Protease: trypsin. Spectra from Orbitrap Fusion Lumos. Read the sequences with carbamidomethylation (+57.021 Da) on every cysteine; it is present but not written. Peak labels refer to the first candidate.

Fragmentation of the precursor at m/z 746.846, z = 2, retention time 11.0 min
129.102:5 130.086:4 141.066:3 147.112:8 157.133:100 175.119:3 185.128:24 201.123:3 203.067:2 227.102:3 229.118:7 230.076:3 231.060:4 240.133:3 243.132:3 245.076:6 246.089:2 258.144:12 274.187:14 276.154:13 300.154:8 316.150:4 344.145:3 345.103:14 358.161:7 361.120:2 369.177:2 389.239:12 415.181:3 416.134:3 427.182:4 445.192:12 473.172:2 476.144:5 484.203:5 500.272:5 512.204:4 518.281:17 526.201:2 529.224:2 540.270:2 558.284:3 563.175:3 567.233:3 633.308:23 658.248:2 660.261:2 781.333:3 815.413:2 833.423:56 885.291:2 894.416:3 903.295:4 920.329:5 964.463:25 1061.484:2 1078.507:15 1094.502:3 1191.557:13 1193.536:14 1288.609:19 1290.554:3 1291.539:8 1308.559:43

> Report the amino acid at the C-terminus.
K (lysine).

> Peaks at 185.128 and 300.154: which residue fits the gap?
The interval measures 115.026 and matches aspartate (D), residue mass 115.027.

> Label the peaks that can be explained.
129.102 → y1-18
130.086 → y1-17
147.112 → y1
157.133 → a2
185.128 → b2
201.123 → SL internal
203.067 → DD-28 internal
229.118 → ID internal
230.076 → DN internal
231.060 → DD internal
243.132 → EI internal
245.076 → DE internal
246.089 → NM internal
258.144 → y2-18
276.154 → y2
300.154 → b3
316.150 → SLD internal
344.145 → IDD internal
345.103 → DDN internal
358.161 → LDE internal
389.239 → y3
415.181 → b4
445.192 → SLDE internal
476.144 → DDNM internal
500.272 → y4-18
518.281 → y4
529.224 → b5
633.308 → y5
660.261 → b6
815.413 → y7-18
833.423 → y7
964.463 → y8
1061.484 → y9-17
1078.507 → y9
1193.536 → y10
1290.554 → y11-18
1291.539 → y11-17
1308.559 → y11

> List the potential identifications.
{"AIDDNMSLDEIEK": "99%"}